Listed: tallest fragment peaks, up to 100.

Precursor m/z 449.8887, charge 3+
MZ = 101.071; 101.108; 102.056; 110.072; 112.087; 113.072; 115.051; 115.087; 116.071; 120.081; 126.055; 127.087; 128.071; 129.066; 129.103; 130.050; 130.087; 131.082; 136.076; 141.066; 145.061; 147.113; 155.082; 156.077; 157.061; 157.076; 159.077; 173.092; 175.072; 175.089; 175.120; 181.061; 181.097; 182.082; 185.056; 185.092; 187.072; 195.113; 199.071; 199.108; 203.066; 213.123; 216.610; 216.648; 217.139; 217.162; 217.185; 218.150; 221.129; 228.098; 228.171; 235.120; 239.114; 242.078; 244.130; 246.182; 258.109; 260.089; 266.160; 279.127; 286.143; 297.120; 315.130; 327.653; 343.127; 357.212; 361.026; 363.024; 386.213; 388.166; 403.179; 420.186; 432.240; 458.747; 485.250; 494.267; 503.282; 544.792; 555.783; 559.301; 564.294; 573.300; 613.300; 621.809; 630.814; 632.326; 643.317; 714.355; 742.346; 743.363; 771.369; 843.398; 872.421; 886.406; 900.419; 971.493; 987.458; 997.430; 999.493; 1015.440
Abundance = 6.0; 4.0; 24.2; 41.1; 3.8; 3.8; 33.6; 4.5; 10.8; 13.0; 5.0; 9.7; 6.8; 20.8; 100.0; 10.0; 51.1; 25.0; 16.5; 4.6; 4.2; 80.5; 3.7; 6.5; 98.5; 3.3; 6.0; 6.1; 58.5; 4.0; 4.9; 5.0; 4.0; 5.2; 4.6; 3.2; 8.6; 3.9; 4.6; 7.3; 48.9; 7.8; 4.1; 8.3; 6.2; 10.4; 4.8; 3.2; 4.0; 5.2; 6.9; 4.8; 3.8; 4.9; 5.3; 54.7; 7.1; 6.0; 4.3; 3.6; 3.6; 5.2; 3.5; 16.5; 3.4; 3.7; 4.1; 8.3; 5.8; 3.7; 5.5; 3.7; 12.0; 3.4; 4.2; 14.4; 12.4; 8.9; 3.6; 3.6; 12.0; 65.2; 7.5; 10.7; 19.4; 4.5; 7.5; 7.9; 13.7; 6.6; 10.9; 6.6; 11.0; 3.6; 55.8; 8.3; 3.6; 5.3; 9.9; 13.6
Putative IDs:
1) SDGTARQEAGEVK (confidence 99%)
Elemental formula: C53H90N18O23
Mass error: +1.2 ppm
Matched intensity: 48%
Protein match: Uncharacterized protein (HERILL_LOCUS6156, A0A7R8ULS8)
Protein's organism: Hermetia illucens
Neutral mass: 1346.644 Da
Order taken from the database: R6-Q7, A9-E11
Explained peaks: Q immonium 101.07, K immonium 101.11, E immonium 102.06, R-NH3 immonium 112.09, y1-H2O 129.10, y1-NH3 130.09, y1 147.11, a2 175.07, b2-H2O 185.06, b2 203.07, y2-H2O 228.17, b3-H2O 242.08, y2 246.18, internal EAG 258.11, b3 260.09, internal GEV 286.14, b4-H2O 343.13, y3-H2O 357.21, internal GTAR 386.21, y8++ 458.75, internal ARQE 485.25, y9++ 494.27, y5 503.28, y10++ 544.79, y11-H2O++ 564.29, y11++ 573.30, y12-H2O++ 621.81, y12++ 630.81, y6 632.33, y7-NH3 743.36

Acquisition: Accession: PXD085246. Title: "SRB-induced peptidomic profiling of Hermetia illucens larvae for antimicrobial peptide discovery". Sampled organism(s): Hermetia illucens. The sample: material: whole larvae; time: fifth-instar larvae, 24 h after challenge; treatment: untreated control; extract: 8 M urea lysate, ultrafiltration filtrate (peptides). The samples were not digested with a protease. The spectra come from Q Exactive HF-X, and fragmentation was by HCD.